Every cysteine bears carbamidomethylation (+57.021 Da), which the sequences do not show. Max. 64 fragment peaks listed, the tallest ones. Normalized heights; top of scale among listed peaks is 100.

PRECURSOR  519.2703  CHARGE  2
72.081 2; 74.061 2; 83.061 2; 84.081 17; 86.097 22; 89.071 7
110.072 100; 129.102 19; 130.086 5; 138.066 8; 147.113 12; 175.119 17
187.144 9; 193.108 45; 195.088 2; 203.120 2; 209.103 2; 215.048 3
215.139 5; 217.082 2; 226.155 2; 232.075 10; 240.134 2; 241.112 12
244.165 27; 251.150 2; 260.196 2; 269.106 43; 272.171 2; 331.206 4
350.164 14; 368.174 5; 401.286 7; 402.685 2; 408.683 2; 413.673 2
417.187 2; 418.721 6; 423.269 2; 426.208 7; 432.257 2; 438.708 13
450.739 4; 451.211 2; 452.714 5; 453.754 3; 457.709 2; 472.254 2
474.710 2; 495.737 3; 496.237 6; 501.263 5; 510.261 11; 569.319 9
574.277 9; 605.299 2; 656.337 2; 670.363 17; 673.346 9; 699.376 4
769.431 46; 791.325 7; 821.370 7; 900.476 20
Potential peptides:
#1 HMVTHTGVR: very high, 99%
Formula: C43H72N16O12S; Calculated monoisotopic mass: 1036.5236 Da; Intensity explained: 49%; Cleavages seen: 7 of 8; Residues the ladder does not order: G7-V8
Identified fragments: 72.081 [Imm-V], 74.061 [Imm-T], 110.072 [Imm-H], 175.119 [y1], 241.112 [a2], 269.106 [b2], 331.206 [y3], 350.164 [b3-18], 368.174 [b3], 432.257 [y4], 450.739 [y8^2], 451.211 [b4-18], 510.261 [p-18^2], 569.319 [y5], 670.363 [y6], 769.431 [y7], 900.476 [y8]

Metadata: The sample originates from Homo sapiens. Sample conditions: material: peripheral blood mononuclear cell nuclear extract; treatment: none (nuclear proteome); extract: nuclear extract, FASP digest; method: label-free, SAX fractionation; fraction: SAX pH 11. Cleavage enzyme: trypsin. The fragmentation method was HCD.